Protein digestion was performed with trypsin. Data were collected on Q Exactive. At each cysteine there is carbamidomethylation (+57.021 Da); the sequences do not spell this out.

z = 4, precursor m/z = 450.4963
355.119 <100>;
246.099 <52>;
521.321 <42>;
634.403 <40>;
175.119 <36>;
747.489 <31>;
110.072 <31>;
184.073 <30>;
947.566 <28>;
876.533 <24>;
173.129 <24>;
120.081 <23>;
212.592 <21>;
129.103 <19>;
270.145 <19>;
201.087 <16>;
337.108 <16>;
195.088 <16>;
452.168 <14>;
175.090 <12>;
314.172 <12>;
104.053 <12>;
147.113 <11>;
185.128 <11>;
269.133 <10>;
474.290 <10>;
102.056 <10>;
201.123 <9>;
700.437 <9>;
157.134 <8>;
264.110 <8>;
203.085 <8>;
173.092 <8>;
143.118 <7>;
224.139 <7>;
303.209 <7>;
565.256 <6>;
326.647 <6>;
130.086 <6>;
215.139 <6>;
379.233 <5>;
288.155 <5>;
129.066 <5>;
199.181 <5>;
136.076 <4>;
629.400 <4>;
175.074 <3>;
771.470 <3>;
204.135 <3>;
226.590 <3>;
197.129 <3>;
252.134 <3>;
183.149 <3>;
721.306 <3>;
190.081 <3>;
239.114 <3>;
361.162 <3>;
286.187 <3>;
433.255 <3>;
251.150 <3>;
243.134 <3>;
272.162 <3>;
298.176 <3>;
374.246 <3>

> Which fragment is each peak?
102.056 immonium E, 110.072 immonium H, 120.081 immonium F, 157.134 LA-CO internal, 173.092 AE-CO internal, 173.129 LS-CO internal, 175.119 y1, 185.128 LA internal, 195.088 b2, 201.087 AE internal, 201.123 LS internal, 215.139 EL-CO internal, 226.590 b4 2+, 243.134 EL internal, 270.145 LSS-H2O internal, 272.162 SLA internal, 286.187 y2-NH3, 288.155 LSS internal, 298.176 PLS internal, 303.209 y2, 314.172 LAE internal, 326.647 b6 2+, 337.108 b3-H2O, 355.119 b3, 361.162 b7-H2O 2+, 374.246 y6 2+, 433.255 y3-NH3, 452.168 b4, 474.290 y8 2+, 521.321 y4, 565.256 b5, 634.403 y5, 721.306 b7-H2O, 747.489 y6, 876.533 y7, 947.566 y8

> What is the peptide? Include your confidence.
{"HGCPLSSLAELLAFKR": "almost certain"}